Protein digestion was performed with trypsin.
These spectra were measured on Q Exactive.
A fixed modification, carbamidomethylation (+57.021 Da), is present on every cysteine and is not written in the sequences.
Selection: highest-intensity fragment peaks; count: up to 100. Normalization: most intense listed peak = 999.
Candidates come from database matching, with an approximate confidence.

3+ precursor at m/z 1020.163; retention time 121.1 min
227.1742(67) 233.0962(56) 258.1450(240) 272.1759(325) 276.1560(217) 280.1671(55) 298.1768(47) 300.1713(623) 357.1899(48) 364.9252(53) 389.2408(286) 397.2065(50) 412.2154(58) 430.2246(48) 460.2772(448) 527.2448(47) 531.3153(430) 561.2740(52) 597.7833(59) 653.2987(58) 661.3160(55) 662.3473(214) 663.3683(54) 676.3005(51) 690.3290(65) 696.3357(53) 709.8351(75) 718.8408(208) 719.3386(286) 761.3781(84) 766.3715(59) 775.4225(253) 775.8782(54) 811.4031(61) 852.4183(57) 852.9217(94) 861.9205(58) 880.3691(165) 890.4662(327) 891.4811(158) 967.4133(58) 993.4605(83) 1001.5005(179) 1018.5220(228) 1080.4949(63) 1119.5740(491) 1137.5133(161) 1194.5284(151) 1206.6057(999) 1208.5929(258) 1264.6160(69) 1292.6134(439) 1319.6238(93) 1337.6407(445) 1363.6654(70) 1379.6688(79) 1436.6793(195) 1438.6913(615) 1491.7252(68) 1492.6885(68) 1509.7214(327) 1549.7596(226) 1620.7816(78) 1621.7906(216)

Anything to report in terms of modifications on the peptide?
No modifications to list.

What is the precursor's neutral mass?
The m/z less the proton mass (1.00728), all multiplied by 3, is 3057.467 Da.

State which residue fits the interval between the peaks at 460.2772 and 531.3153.
Subtraction gives 71.0381, which matches the residue mass of alanine (A) (71.0371).

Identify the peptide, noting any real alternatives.
LWLGPQHCSGGVSGLATMSTQDLMAALEK, probability 99%

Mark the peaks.
int TM 233.0962
y(2)-H2O 258.1450
a(2) 272.1759
y(2) 276.1560
b(2) 300.1713
int WLG 357.1899
y(3) 389.2408
y(4) 460.2772
y(5) 531.3153
y(6) 662.3473
b(13)²⁺ 690.3290
b(14)-H2O²⁺ 709.8351
b(14)²⁺ 718.8408
b(14)²⁺ isotope 719.3386
b(15)-H2O²⁺ 766.3715
b(17)-H2O²⁺ 852.4183
b(17)-NH3²⁺ 852.9217
y(8) 890.4662
y(9)-NH3 1001.5005
y(9) 1018.5220
y(10) 1119.5740
y(11) 1206.6057
b(12) 1292.6134
y(12)-H2O 1319.6238
y(12) 1337.6407
b(13) 1379.6688
b(14) 1436.6793
y(13) 1438.6913
y(14)-H2O 1491.7252
y(14)-NH3 1492.6885
y(14) 1509.7214
b(15) 1549.7596
b(16) 1620.7816

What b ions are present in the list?
b2, b12, b13, b14, b15 and b16.